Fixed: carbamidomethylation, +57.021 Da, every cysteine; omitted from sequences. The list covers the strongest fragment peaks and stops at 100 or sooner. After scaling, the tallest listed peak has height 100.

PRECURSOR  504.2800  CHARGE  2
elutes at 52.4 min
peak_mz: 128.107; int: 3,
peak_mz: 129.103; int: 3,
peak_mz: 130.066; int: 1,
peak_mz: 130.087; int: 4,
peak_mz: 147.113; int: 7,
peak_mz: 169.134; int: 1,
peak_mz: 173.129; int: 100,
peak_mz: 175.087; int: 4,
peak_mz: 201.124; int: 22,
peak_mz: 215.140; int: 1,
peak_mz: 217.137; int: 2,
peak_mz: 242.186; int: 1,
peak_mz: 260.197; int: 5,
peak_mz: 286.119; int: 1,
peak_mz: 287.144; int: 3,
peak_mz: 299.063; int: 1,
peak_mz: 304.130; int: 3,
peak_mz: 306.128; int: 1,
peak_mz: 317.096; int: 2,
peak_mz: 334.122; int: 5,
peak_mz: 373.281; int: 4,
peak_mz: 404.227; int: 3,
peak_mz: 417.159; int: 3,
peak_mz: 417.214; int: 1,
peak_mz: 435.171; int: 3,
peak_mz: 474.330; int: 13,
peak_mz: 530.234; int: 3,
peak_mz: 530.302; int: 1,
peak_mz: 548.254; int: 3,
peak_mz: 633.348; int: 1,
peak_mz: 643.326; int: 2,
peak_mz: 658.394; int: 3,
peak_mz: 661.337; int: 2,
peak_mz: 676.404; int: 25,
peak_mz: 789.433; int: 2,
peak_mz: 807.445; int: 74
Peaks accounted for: y1 +K 147.113; y2 +L 260.197; y3 +L 373.281; y4 +T 474.330; y5 +W(+15.99) 676.404; y6 +M 807.445; y6++ 404.227; b2 +SL 201.124; y1-H2O 129.103; y1-NH3 130.087; y2-H2O 242.186; y5-H2O 658.394; y6-H2O 789.433; a2 173.129; internal-TL 215.140; internal-W(+15.99)T-H2O 286.119; internal-W(+15.99)T 304.130; internal-MW(+15.99)-CO 306.128; internal-MW(+15.99) 334.122; internal-MW(+15.99)T-H2O 417.159; internal-W(+15.99)TL 417.214; internal-MW(+15.99)T 435.171; internal-W(+15.99)TLL 530.302; internal-LMW(+15.99)T 548.254
Possible peptides:
1) SLMW(+15.99)TLLK, 0.75
2) SLM(+15.99)WTLLK, 0.15
Species: Homo sapiens

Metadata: Material from Homo sapiens was analysed. Protease used: trypsin. Frag. method: HCD.